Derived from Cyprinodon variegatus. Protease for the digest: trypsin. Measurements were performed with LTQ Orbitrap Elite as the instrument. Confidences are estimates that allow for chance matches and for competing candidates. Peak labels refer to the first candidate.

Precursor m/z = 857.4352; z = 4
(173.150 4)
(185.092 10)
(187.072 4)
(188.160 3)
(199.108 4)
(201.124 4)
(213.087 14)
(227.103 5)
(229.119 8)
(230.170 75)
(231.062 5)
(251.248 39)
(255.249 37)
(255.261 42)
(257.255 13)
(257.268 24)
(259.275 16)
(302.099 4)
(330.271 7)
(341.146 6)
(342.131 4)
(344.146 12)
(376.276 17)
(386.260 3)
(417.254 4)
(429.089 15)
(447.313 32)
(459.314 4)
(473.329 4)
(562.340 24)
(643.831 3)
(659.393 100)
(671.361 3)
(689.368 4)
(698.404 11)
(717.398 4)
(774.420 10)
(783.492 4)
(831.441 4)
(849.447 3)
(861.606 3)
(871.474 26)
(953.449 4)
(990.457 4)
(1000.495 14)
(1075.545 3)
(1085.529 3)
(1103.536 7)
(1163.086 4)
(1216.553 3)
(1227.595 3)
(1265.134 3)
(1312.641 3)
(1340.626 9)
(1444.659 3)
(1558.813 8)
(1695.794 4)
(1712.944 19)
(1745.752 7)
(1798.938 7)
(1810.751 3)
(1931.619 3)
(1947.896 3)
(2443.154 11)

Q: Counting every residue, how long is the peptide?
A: 24 residues in total.

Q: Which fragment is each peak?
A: 201.12 a2, 229.12 b2, 230.17 tag ion, 302.10 int(DDA), 341.15 int(PEN), 342.13 int(PED), 344.15 b3, 376.28 y1, 447.31 y2, 562.34 y3, 659.39 y4, 689.37 int(DDTK(+229.16)), 698.40 int(K(+229.16)PEN), 774.42 y5, 871.47 y6, 1000.50 int(PEDWDK(+229.16)), 1075.55 a8, 1085.53 b8-H2O, 1103.54 b8, 1444.66 b11, 2443.15 b17

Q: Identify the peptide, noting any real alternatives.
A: {"IDDADDTK(+229.16)PEDWDK(+229.16)PENIPDPDAK(+229.16)": "high"}